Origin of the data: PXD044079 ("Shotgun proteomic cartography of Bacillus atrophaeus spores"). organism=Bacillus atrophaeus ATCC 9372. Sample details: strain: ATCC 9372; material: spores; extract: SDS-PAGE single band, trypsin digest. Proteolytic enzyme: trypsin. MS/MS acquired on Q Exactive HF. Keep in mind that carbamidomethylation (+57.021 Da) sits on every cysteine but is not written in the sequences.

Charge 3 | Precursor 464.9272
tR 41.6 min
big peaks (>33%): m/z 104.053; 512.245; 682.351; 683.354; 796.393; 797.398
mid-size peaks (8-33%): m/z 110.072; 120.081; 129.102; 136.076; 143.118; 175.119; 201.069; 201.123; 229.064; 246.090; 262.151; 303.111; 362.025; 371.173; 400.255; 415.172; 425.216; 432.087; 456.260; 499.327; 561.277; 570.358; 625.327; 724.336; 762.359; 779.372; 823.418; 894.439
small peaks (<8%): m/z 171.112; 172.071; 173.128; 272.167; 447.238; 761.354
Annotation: imm H at 110.07; y1-H2O at 129.10; imm Y at 136.08; b4 at 400.26; y3 at 447.24; b5 at 499.33; y4 at 561.28; b6 at 570.36; y5 at 724.34; y6 at 823.42; y7 at 894.44
Putative IDs:
1. KSLAVAVYNHYK, 0.99
Formula: C65H101N17O17; Calculated monoisotopic mass: 1391.7561 Da; Bond coverage: 6 of 11; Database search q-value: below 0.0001; Source protein: ATP-dependent Clp protease ATP-binding subunit ClpX (clpX, A0ABM5LZN5); Residues: 83-94; Organism: Bacillus atrophaeus; Observed mass: 1391.760 Da; Order not fixed by the main ion series: K1-A4, H10-K12
Probably mixed in: MNGLSYSR (2+, m/z 464.22): y1 at 175.12; b2 at 246.09; y2 at 262.15; b3 at 303.11; y3 at 425.22; y4 at 512.25; y5 at 625.33; y6 at 682.35; y7 at 796.39